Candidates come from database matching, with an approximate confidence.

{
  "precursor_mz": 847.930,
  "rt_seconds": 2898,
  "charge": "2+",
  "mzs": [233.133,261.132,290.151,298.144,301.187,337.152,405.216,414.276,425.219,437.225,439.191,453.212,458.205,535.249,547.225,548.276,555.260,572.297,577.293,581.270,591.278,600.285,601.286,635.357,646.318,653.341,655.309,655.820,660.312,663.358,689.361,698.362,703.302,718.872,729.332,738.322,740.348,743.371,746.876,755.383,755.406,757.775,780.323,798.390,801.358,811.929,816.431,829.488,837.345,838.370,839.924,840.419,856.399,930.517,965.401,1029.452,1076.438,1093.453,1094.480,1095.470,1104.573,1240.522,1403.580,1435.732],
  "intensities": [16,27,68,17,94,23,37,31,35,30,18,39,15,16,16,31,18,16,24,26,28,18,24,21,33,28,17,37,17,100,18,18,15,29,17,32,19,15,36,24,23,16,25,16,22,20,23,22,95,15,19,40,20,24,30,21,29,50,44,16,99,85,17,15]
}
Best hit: M(ox)LSSGVC(pam)TSTVQLPGK
Match confidence: 90%
Modifications: oxidation on M1 and propionamide on C7
Formula: C70H123N19O25S2
Calculated monoisotopic mass: 1693.8379 Da
Organism: Homo sapiens
Precursor neutral mass: 1693.845 Da
Interpreted peaks: 301.187 y3+ +PGK; 414.276 y4+ +L; 829.488 y8+; 930.517 y9+ +T; 1104.573 y10+ +C(pam); 591.278 b6+; 233.133 a2+
Likely also present: FAAYFQQGDMESNGK/2 at m/z 846.87, with 290.151 b3+; 453.212 b4+; 600.285 b5+; 780.323 y7+; 837.345 y8+; 856.399 b7+; 965.401 y9+; 1093.453 y10+; 1240.522 y11+

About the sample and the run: Organism(s): Homo sapiens. The sample: material: cerebral cortex; clinical group: chronic traumatic encephalopathy; extract: sarkosyl-insoluble fraction. Enzymatic digestion was performed using trypsin. Measurements were performed with timsTOF Pro as the instrument.